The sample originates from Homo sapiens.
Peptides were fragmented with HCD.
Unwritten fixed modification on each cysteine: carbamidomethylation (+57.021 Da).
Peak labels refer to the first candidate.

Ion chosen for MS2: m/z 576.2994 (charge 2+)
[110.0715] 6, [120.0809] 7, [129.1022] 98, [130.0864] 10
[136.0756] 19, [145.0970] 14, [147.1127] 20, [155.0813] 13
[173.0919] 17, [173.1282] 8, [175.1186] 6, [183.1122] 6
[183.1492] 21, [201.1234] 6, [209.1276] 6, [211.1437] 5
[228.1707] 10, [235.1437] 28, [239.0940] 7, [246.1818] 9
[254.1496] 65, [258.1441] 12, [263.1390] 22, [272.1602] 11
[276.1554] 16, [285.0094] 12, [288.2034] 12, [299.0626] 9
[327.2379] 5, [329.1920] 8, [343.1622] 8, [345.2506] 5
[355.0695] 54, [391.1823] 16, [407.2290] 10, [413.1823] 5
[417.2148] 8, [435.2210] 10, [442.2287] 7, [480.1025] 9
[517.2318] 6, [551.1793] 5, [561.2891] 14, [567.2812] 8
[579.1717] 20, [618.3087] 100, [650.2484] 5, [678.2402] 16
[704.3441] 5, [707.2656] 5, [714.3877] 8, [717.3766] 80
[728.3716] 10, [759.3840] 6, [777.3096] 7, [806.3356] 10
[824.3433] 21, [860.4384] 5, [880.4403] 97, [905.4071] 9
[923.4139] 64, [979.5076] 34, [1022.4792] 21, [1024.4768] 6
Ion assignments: y1+ (147.11); y2+ (276.16); y3+ (391.18); y5+ (561.29); y6+ (618.31); y7+ (717.38); y8+ (880.44); y9+ (979.51); b2+ (173.09); b3+ (272.16); b4+ (435.22); y1-H2O+ (129.10); y1-NH3+ (130.09); y2-H2O+ (258.14); b2-H2O+ (155.08); b3-H2O+ (254.15); b4-H2O+ (417.21); a2+ (145.10); a4+ (407.23); int TV-CO (173.13); int TV-H2O (183.11); int TV (201.12); int VY-CO (235.14); int VY (263.14); int GGLD (343.16); immonium Y (136.08)
Putative peptide: ATVYVGGLDEK
Assignment confidence: 0.99
Other contenders: none close
Modified residues: none
Elemental formula: C51H82N12O18
Matched intensity: 63%
Backbone bonds with an ion: 8 of 10
Source protein: Splicing factor 3B subunit 4 (SF3B4, Q15427)
Taxon: Homo sapiens
Order not fixed by the main ion series: A1-T2, G7-L8